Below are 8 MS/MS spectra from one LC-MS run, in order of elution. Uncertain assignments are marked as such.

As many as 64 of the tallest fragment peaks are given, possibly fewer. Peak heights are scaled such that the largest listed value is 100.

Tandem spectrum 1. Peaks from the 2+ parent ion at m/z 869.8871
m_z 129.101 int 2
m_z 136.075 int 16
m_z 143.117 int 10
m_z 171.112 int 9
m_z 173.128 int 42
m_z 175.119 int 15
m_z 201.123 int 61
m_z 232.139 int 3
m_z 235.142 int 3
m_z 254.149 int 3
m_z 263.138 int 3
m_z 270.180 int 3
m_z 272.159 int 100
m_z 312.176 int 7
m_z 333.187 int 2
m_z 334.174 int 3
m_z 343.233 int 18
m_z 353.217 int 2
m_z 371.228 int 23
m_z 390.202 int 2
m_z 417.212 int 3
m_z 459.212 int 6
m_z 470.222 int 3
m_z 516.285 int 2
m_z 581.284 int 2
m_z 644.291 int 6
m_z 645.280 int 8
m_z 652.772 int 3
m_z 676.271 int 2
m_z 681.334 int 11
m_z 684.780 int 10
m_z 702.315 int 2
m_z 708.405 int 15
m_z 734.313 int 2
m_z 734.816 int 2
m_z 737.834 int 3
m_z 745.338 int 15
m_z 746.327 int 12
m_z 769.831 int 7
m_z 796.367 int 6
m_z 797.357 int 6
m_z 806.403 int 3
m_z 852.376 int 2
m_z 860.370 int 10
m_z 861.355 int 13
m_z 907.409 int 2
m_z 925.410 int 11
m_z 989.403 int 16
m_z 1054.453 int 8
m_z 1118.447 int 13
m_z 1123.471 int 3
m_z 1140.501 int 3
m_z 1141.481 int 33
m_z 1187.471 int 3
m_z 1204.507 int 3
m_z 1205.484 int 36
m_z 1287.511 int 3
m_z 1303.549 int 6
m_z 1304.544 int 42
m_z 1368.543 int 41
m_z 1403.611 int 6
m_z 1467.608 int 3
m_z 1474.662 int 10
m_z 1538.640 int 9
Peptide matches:
1) TVAVYSEQ[+0.9840]DTGQM[+15.9949]HR [probable]
2) TVAVYSEQDTGQ[+0.9840]M[+15.9949]HR [unlikely]
Labelled peaks, assuming the first: {"175.119": "y_1", "312.176": "y_2", "459.212": "y_3", "644.291": "y_5", "745.338": "y_6", "860.370": "y_7", "989.403": "y_8", "1118.447": "y_9", "1205.484": "y_10", "1368.543": "y_11", "684.780": "y_11^2", "1467.608": "y_12", "734.313": "y_12^2", "1538.640": "y_13", "769.831": "y_13^2", "201.123": "b_2", "272.159": "b_3", "371.228": "b_4", "796.367": "y_7-64", "925.410": "y_8-64", "1054.453": "y_9-64", "1141.481": "y_10-64", "1187.471": "y_10-18", "1304.544": "y_11-64", "652.772": "y_11-64^2", "676.271": "y_11-17^2", "1403.611": "y_12-64", "702.315": "y_12-64^2", "254.149": "b_3-18", "353.217": "b_4-18", "516.285": "b_5-18", "173.128": "a_2", "343.233": "a_4", "143.117": "internal-VA-28", "171.112": "internal-VA", "235.142": "internal-VY-28", "263.138": "internal-VY", "270.180": "internal-VAV", "334.174": "internal-AVY", "136.075": "immonium Y", "734.816": "y_12^2 iso1"}

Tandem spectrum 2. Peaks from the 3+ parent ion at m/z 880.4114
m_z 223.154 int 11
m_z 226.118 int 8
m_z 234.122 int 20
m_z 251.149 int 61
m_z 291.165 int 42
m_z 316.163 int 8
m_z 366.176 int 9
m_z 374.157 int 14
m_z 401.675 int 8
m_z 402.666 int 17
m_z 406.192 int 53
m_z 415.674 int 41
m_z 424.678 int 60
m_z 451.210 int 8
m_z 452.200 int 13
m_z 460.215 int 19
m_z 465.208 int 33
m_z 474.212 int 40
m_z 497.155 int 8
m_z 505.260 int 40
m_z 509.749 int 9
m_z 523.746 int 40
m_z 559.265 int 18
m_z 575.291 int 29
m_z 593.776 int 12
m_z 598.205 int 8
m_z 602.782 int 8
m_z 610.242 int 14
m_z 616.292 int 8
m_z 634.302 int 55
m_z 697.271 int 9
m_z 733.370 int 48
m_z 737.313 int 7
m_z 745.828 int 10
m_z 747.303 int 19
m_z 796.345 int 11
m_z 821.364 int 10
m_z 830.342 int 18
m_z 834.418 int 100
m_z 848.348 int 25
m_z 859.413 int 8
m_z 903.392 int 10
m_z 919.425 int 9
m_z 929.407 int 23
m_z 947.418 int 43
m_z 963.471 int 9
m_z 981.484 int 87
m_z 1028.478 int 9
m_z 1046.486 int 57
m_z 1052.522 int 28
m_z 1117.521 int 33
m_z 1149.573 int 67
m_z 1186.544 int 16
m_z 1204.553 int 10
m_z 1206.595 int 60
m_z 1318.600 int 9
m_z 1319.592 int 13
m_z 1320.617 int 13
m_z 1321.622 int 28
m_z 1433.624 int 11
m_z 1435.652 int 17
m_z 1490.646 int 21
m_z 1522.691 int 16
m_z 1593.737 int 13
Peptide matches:
1) LHDEDHTVVASNN[+0.9840]GPAFTVEVDGSK [probable]
Labelled peaks: {"291.165": "y_3", "406.192": "y_4", "505.260": "y_5", "634.302": "y_6", "733.370": "y_7", "834.418": "y_8", "981.484": "y_9", "1052.522": "y_10", "1149.573": "y_11", "575.291": "y_11^2", "1206.595": "y_12", "1321.622": "y_13", "1435.652": "y_14", "1522.691": "y_15", "1593.737": "y_16", "251.149": "b_2", "366.176": "b_3", "610.242": "b_5", "747.303": "b_6", "374.157": "b_6^2", "848.348": "b_7", "424.678": "b_7^2", "947.418": "b_8", "474.212": "b_8^2", "1046.486": "b_9", "523.746": "b_9^2", "1117.521": "b_10", "559.265": "b_10^2", "1204.553": "b_11", "602.782": "b_11^2", "1318.600": "b_12", "1433.624": "b_13", "1490.646": "b_14", "745.828": "b_14^2", "616.292": "y_6-18", "963.471": "y_9-18", "830.342": "b_7-18", "415.674": "b_7-18^2", "929.407": "b_8-18", "465.208": "b_8-18^2", "1028.478": "b_9-18", "1186.544": "b_11-18", "593.776": "b_11-18^2", "737.313": "b_14-17^2", "821.364": "b_16-17^2", "223.154": "a_2", "919.425": "a_8", "226.118": "internal-GPA", "316.163": "internal-PAF"}

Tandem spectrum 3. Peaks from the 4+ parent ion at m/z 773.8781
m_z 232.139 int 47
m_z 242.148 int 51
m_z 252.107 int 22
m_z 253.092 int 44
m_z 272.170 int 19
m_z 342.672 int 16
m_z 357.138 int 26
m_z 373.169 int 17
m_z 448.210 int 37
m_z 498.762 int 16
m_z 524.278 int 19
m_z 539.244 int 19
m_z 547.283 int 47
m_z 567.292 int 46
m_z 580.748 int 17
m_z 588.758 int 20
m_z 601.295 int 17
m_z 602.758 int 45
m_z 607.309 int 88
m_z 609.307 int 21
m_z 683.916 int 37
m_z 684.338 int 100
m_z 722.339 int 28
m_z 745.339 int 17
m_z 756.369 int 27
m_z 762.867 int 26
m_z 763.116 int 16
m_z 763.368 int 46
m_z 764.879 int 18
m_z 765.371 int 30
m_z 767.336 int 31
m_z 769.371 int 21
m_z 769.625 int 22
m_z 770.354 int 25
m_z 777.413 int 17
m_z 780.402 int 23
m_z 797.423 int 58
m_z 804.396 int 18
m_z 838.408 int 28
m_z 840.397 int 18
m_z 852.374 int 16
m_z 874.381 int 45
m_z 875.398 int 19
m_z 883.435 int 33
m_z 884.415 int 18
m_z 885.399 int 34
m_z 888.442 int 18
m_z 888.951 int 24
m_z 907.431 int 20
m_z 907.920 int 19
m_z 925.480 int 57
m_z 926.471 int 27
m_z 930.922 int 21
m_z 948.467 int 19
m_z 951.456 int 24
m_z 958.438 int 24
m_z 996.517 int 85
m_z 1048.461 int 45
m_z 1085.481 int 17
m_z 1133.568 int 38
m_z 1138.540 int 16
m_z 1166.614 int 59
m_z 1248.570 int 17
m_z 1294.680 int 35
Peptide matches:
1) LQVEHTVTEEITDVDLVHAQIHVSEGR + a calcium ion in place of two protons (+37.947 Da) (site open) [probable]
Labelled peaks: {"232.139": "y_2", "448.210": "y_4", "547.283": "y_5", "684.338": "y_6", "342.672": "y_6^2", "797.423": "y_7", "925.480": "y_8", "996.517": "y_9", "498.762": "y_9^2", "1133.568": "y_10", "567.292": "y_10^2", "888.442": "y_16^2", "242.148": "b_2", "607.309": "b_5", "602.758": "b_10^2", "767.336": "b_13^2", "874.381": "b_15^2", "930.922": "b_16^2", "780.402": "y_7-17", "769.371": "parent-18^4", "769.625": "parent-17^4", "373.169": "internal-VSEG", "888.951": "y_16^2 iso1"}

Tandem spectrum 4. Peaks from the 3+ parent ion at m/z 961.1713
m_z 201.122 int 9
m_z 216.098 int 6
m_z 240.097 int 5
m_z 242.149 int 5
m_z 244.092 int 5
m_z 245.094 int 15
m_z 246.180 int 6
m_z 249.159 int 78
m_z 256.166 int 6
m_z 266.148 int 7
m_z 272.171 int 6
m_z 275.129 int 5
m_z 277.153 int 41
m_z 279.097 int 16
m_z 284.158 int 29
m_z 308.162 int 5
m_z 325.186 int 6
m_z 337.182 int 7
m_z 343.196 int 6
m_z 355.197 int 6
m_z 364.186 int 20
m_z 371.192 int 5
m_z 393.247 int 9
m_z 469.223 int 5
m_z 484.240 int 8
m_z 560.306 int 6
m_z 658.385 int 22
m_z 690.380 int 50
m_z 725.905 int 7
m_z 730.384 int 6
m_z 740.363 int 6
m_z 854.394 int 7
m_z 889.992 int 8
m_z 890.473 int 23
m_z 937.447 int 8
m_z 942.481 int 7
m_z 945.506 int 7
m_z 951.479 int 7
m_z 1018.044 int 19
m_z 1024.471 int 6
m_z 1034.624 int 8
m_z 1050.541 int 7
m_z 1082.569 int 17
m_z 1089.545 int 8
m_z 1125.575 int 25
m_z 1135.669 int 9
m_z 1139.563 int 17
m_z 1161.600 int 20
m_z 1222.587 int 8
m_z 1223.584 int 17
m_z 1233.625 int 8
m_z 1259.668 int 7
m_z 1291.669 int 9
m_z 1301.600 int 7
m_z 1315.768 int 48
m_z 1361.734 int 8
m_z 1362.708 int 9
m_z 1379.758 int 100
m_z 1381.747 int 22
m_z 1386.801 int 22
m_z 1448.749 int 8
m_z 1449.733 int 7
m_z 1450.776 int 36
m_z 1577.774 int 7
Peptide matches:
1) YLSPVSAEGAQGGTIAPM[+15.9949]TGTIEK[+14.0157]VFVK [unlikely]
2) YLSPVSAEGAQGGTIAPM[+15.9949]TGTIE[+14.0157]KVFVK [unlikely]
Labelled peaks, assuming the first: {"246.180": "y_2", "393.247": "y_3", "1034.624": "y_9", "1135.669": "y_10", "1379.758": "y_12", "690.380": "y_12^2", "1450.776": "y_13", "725.905": "y_13^2", "889.992": "y_17^2", "1018.044": "y_20^2", "1082.569": "y_21^2", "1161.600": "y_23^2", "1259.668": "y_25^2", "277.153": "b_2", "364.186": "b_3", "560.306": "b_5", "1361.734": "y_12-18", "658.385": "y_12-64^2", "1386.801": "y_13-64", "945.506": "y_18-17^2", "1301.600": "b_14-17", "249.159": "a_2", "201.122": "internal-LS", "216.098": "internal-GGT", "245.094": "internal-PM[+15.9949]", "266.148": "internal-SPV-18", "284.158": "internal-SPV", "343.196": "internal-GTIA", "355.197": "internal-PVSA", "371.192": "internal-SPVS", "484.240": "internal-PVSAE"}

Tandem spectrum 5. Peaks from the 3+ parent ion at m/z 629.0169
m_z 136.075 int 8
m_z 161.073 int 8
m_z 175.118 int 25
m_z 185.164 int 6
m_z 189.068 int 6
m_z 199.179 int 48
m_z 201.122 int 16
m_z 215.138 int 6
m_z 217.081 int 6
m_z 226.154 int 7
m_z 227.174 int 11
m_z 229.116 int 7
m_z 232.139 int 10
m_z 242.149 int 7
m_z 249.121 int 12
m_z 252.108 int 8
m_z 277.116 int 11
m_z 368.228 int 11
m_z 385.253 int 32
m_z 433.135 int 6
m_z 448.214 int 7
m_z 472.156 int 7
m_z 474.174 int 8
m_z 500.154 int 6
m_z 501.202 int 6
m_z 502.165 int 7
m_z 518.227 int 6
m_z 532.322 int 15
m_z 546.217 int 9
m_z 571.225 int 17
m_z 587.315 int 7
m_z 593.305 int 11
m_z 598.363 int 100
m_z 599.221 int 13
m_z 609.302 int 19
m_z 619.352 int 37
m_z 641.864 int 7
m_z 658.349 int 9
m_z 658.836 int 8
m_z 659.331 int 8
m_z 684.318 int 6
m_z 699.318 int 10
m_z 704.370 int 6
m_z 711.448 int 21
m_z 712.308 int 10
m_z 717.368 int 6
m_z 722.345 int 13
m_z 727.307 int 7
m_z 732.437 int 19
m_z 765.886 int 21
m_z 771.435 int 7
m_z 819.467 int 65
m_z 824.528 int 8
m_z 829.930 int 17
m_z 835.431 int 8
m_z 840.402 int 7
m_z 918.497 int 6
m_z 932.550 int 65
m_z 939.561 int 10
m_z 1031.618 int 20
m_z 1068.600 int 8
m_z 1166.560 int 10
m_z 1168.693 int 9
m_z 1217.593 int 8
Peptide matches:
1) IIKPC[+47.9847]NHVLSLSFPIR [probable]
Labelled peaks: {"175.118": "y_1", "385.253": "y_3", "532.322": "y_4", "619.352": "y_5", "732.437": "y_6", "819.467": "y_7", "932.550": "y_8", "1031.618": "y_9", "641.864": "y_11^2", "765.886": "y_13^2", "829.930": "y_14^2", "227.174": "b_2", "368.228": "y_3-17", "199.179": "a_2", "201.122": "internal-LS", "226.154": "internal-KP", "252.108": "internal-NH", "500.154": "internal-PC[+47.9847]NH", "502.165": "internal-C[+47.9847]NHV", "599.221": "internal-PC[+47.9847]NHV", "712.308": "internal-PC[+47.9847]NHVL"}

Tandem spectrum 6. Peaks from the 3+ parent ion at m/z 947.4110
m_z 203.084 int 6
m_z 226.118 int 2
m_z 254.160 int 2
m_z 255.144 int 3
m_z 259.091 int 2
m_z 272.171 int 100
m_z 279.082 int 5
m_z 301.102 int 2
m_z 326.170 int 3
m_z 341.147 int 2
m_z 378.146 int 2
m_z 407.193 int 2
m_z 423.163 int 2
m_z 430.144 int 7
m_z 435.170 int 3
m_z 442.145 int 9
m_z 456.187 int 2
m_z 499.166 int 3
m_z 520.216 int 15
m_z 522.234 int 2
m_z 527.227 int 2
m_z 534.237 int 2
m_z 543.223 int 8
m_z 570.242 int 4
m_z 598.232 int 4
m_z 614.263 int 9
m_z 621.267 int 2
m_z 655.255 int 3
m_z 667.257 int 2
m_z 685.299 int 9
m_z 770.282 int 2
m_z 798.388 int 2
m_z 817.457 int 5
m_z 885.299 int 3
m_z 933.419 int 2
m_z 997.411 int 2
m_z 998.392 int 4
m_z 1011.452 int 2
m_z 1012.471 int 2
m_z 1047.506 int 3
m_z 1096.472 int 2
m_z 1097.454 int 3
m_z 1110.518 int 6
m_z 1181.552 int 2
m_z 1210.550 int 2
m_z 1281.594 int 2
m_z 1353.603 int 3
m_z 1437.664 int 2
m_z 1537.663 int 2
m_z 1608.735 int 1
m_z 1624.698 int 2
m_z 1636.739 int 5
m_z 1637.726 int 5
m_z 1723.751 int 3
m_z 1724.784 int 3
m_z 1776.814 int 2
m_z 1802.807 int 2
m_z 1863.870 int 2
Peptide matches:
1) M[+15.9949]MYGVSPWGDAPIDFENSAHVPC[+47.9847]PR [unlikely]
2) MM[+15.9949]YGVSPWGDAPIDFENSAHVPC[+47.9847]PR [unlikely]
Labelled peaks, assuming the first: {"272.171": "y_2", "423.163": "y_3", "520.216": "y_4", "279.082": "b_2", "442.145": "b_3", "499.166": "b_4", "598.232": "b_5", "254.160": "y_2-18", "255.144": "y_2-17", "570.242": "y_10-18^2", "378.146": "b_3-64", "435.170": "b_4-64", "534.237": "b_5-64", "621.267": "b_6-64", "667.257": "b_6-18", "326.170": "internal-PID", "341.147": "internal-GDAP", "407.193": "internal-YGVS", "456.187": "internal-PWGD", "527.227": "internal-PWGDA"}

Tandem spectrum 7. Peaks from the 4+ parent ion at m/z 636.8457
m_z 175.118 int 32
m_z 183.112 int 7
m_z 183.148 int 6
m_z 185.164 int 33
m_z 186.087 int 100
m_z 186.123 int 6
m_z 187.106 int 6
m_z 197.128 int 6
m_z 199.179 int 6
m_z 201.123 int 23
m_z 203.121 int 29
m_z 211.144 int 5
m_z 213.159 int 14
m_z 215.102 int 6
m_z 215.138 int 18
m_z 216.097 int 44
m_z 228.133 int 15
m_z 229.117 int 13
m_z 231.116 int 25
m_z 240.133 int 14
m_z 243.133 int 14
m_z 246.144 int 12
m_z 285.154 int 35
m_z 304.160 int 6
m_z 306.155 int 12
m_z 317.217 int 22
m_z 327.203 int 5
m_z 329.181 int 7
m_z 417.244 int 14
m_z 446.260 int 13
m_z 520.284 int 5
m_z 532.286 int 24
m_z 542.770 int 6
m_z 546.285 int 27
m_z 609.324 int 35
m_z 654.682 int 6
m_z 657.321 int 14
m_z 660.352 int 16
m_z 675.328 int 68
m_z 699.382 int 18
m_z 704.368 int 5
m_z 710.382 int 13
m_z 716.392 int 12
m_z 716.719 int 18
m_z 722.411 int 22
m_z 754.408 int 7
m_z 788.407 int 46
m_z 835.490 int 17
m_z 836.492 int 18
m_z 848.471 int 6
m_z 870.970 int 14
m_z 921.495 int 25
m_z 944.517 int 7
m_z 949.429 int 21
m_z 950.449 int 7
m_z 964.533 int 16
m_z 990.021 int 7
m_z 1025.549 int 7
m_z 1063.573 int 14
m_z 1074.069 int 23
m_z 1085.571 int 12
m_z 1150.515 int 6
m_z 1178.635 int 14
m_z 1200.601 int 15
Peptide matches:
1) GQVLPAHTLLNTVDVELIYEGIK and a sodium ion in place of a proton (+21.982 Da), position not fixed by the fragments [probable]
Labelled peaks: {"317.217": "y_3", "446.260": "y_4", "609.324": "y_5", "722.411": "y_6", "835.490": "y_7", "1085.571": "y_9", "1200.601": "y_10", "870.970": "y_15^2", "921.495": "y_16^2", "990.021": "y_17^2", "660.352": "y_17^3", "1025.549": "y_18^2", "1074.069": "y_19^2", "716.392": "y_19^3", "186.087": "b_2", "285.154": "b_3", "306.155": "internal-PAH", "329.181": "internal-LNT", "520.284": "internal-PAHTL", "836.492": "y_7 iso1"}

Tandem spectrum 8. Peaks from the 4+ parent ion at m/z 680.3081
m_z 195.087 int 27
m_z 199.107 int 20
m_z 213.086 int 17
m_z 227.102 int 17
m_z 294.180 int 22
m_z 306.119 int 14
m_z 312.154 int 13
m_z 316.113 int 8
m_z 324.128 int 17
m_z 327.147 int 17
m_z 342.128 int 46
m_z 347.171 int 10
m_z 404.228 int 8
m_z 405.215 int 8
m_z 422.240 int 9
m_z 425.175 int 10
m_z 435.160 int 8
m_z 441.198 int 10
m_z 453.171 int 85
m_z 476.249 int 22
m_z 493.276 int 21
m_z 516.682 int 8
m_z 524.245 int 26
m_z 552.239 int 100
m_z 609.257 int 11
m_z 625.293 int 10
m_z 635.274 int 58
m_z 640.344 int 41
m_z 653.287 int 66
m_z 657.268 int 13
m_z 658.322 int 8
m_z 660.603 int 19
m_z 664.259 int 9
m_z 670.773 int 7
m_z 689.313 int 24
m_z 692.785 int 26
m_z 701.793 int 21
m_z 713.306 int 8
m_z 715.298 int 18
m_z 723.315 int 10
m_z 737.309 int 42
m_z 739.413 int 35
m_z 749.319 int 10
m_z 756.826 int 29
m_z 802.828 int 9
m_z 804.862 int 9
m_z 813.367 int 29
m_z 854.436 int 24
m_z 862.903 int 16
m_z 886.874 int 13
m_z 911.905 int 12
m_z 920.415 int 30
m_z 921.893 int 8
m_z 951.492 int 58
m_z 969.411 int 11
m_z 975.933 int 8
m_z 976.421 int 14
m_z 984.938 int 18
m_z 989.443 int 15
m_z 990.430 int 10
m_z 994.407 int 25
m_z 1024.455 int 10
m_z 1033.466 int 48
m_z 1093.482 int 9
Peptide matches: unidentified

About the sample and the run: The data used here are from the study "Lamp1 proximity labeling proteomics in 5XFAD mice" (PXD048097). The sample comes from Mus musculus. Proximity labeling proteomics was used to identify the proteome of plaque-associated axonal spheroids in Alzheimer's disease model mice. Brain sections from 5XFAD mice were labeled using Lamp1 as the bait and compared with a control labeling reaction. Sample conditions: treatment: proximity labeling with Lamp1 bait. The enzyme used for digestion was trypsin. Instrument and fragmentation method: Q Exactive, HCD.